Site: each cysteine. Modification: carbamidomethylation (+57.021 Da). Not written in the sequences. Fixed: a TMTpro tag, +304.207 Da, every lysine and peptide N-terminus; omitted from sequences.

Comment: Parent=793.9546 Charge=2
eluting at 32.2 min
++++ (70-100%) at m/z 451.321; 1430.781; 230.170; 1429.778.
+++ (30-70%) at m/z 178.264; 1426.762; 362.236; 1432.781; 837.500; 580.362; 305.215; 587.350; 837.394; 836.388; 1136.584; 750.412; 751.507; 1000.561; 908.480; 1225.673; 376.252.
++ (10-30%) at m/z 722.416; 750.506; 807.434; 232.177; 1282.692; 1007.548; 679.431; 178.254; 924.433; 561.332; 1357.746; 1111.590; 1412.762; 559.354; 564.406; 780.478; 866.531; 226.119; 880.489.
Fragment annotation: 451.32 is y1; 580.36 is y2; 679.43 is y3; 780.48 is y4; 837.50 is y5; 1000.56 is y6; 1225.67 is y8; 362.24 is b1; 587.35 is b3; 750.41 is b4; 807.43 is b5; 908.48 is b6; 1007.55 is b7; 1136.58 is b8; 1111.59 is y7-NH3; 559.35 is a3; 722.42 is a4; 880.49 is a6; 226.12 is int(PQ); 305.22 is intact tag
Peptide call: GPQYGTVEK
Reliability: secure
Close rivals: none in contention
Modified residues: only the fixed ones
Bond coverage: 7 of 8
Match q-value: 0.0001
Protein: Protein kinase C and casein kinase substrate in neurons protein 2 (Pacsin2, Q9WVE8)
Residues: 73-81
Precursor neutral mass: 1585.895 Da
Residues whose order the peaks leave open: P2-Q3

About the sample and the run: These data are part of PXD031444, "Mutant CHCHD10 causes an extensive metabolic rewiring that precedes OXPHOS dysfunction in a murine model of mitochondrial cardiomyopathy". The analysed material came from Mus musculus. Heart tissue was minced, homogenized and lysed in 9 M urea, 50 mM Tris pH 8 with phosphatase and protease inhibitors. LC-MS/MS was run on an Orbitrap Fusion Lumos. The sample: material: heart. Digestion: trypsin. Instrument and fragmentation method: Orbitrap Fusion Lumos, HCD.